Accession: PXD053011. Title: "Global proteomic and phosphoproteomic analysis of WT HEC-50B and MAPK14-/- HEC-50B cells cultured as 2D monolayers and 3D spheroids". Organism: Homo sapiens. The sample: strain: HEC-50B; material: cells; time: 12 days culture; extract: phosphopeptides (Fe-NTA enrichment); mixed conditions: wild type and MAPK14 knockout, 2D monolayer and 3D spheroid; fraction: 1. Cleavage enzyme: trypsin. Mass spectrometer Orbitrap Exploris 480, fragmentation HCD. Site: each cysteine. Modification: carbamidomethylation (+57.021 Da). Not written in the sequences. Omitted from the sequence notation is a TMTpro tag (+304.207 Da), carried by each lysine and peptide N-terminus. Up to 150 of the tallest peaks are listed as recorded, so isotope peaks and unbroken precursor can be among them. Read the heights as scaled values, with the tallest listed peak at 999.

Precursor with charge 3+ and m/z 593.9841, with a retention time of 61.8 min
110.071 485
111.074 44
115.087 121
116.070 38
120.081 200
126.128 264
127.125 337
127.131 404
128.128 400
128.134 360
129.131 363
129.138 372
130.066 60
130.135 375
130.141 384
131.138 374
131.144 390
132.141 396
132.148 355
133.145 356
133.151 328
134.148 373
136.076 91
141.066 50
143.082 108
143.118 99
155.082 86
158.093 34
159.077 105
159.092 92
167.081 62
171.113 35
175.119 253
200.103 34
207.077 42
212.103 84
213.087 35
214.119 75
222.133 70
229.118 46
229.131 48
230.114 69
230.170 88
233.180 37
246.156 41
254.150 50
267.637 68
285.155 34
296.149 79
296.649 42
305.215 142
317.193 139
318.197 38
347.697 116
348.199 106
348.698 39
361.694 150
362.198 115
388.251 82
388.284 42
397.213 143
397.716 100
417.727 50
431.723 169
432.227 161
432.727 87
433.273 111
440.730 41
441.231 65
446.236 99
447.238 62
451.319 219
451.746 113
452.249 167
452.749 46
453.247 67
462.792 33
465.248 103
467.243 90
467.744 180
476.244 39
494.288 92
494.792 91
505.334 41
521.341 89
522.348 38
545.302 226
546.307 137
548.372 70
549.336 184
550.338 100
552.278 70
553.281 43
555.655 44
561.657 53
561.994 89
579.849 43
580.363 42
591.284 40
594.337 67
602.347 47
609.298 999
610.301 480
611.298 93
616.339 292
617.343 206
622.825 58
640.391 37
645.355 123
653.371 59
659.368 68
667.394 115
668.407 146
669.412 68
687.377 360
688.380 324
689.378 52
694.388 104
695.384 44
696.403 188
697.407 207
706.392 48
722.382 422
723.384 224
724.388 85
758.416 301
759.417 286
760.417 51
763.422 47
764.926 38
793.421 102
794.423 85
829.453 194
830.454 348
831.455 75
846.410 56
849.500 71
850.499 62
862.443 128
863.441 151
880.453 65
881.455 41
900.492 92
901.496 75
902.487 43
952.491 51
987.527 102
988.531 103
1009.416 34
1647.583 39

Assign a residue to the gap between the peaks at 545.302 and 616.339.
Subtraction gives 71.037, which matches the residue mass of alanine (A) (71.037).

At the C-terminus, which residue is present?
Arginine, symbol R.

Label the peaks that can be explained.
175.119 y1
246.156 y2
317.193 y3
446.236 y4
545.302 y5
616.339 y6
687.377 y7
758.416 y8
829.453 y9
900.492 y10
987.527 y11
465.248 b1
552.278 b2
609.298 b3
722.382 b4
793.421 b5
880.453 b6
158.093 y1-NH3
229.131 y2-NH3
591.284 b3-H2O
862.443 b6-H2O
694.388 a4
212.103 internal ASA-H2O
214.119 internal AAA
230.114 internal ASA
285.155 internal AAAA
305.215 cleaved tag
126.128 reporter ion
127.125 reporter ion
127.131 reporter ion
128.128 reporter ion
128.134 reporter ion
129.131 reporter ion
129.138 reporter ion
130.135 reporter ion
130.141 reporter ion
131.138 reporter ion
131.144 reporter ion
132.141 reporter ion
132.148 reporter ion
133.145 reporter ion
133.151 reporter ion
134.148 reporter ion
318.197 y3 iso1
447.238 y4 iso1
546.307 y5 iso1
553.281 b2 iso1
610.301 b3 iso1
617.343 y6 iso1
688.380 y7 iso1
689.378 y7 iso2
723.384 b4 iso1
724.388 b4 iso2
759.417 y8 iso1
760.417 y8 iso2
794.423 b5 iso1
881.455 b6 iso1
901.496 y10 iso1
988.531 y11 iso1

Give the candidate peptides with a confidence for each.
CSGIASAAAAAVEAAR (almost certain, 99%)

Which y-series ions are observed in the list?
y1, y2, y3, y4, y5, y6, y7, y8, y9, y10 and y11.

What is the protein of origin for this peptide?
Nicotinate-nucleotide pyrophosphorylase [carboxylating] (QPRT, Q15274), residues 111 to 126.

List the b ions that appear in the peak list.
b1, b2, b3, b4, b5 and b6.

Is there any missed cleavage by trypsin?
Count: 0.